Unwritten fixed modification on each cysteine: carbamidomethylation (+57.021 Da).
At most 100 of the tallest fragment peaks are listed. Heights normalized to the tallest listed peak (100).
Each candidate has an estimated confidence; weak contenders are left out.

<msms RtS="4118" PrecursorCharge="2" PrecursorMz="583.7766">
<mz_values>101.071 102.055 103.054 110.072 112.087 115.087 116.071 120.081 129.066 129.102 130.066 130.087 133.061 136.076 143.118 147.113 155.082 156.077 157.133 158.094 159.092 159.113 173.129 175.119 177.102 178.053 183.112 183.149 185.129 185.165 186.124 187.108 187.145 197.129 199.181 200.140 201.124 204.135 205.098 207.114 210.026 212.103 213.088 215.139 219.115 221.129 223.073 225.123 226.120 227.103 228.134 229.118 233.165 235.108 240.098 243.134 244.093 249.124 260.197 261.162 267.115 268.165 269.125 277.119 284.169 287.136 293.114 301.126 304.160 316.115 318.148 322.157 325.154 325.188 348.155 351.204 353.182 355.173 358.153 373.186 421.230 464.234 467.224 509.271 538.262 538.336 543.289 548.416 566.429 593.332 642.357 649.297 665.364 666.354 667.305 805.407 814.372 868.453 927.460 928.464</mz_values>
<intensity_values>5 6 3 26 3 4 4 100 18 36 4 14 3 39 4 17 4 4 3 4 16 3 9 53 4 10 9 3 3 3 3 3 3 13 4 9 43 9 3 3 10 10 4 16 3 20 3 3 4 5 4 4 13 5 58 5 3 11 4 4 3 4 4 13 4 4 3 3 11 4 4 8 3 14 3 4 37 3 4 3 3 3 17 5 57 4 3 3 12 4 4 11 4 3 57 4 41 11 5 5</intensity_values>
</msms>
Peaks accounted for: imm. F at 120.081 | b2 at 240.098 | y5 at 667.305 | y4 at 538.262 | y1 at 175.119 | y6 at 814.372 | imm. Y at 136.076 | b3 at 353.182 | y3 at 467.224 | a3 at 325.188 | internal LF-CO at 233.165 | internal FE at 277.119 | y5-H2O at 649.297 | internal FE-CO at 249.124 | y2 at 304.160 | a2 at 212.103 | imm. E at 102.055 | imm. Q at 101.071 | y7 at 927.460 | y7 iso1 at 928.464 | internal AY at 235.108 | y2-NH3 at 287.136 | y1-NH3 at 158.094 | internal LF at 261.162 | internal YE at 293.114 | internal AY-CO at 207.114 | imm. R-NH3 at 112.087 | internal FEA at 348.155 | y5-H2O++ at 325.154 | y7++ at 464.234 | b2-NH3 at 223.073
Assignment: [-17.0265]-QQLFEAYER
Match confidence: high
Could also be: none
Modifications: cyclisation to pyroglutamate on the N-terminus
Chemical formula: C53H75N13O17
Calculated monoisotopic mass: 1165.5404 Da
Explained intensity: 55%
Species: Homo sapiens
Observed mass: 1165.539 Da
Stretches of unproven order: Q1-Q2

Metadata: organism=Homo sapiens. Sample details: material: purified centrosomes; extract: centrosome fraction; method: nanoLC-MS/MS, Q Exactive. Peptides were generated by digestion with trypsin. Fragmentation by HCD.